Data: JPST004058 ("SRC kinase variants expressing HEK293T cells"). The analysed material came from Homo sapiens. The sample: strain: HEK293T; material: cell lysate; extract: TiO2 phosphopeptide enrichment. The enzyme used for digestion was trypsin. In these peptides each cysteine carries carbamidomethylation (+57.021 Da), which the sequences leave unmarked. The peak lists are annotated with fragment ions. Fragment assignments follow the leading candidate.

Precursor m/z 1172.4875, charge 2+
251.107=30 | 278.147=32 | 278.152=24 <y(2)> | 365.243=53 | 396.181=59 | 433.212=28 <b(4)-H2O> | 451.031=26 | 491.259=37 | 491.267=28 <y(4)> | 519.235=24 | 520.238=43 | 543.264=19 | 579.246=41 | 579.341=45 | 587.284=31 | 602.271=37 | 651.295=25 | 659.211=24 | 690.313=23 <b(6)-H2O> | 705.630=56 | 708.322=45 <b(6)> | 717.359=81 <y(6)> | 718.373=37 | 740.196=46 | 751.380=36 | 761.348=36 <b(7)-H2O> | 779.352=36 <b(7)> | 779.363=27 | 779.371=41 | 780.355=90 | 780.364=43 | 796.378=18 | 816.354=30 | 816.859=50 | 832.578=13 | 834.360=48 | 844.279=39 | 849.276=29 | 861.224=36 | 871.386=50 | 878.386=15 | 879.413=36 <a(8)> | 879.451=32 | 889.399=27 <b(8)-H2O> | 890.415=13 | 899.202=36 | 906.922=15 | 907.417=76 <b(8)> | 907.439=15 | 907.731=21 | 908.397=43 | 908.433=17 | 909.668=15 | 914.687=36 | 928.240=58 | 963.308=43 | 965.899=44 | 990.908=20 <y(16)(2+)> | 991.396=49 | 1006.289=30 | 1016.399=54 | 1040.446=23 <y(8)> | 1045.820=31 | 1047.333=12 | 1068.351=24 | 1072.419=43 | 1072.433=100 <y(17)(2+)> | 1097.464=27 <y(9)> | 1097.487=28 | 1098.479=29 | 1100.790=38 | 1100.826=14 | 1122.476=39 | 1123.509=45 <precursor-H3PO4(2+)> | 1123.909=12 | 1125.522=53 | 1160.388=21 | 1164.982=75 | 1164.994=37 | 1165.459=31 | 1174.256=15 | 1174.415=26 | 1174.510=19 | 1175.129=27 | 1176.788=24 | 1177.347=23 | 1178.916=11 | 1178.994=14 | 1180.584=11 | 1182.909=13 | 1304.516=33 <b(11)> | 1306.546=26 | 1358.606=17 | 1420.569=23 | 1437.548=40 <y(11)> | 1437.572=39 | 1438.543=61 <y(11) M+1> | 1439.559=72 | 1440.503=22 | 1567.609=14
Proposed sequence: TVYSQEAQPY(ph)GYCPENVMK
Conf.: firm
Precursor mass error: +0.7 ppm; Bonds covered: 10 of 18; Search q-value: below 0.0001; Protein: InaD-like protein (PATJ, Q8NI35); Taxon: Homo sapiens; Precursor neutral mass: 2342.960 Da; Stretches of unproven order: T1-V2, S4-E6, P9-Y10, Y12-C13, P14-E15, N16-V17, M18-K19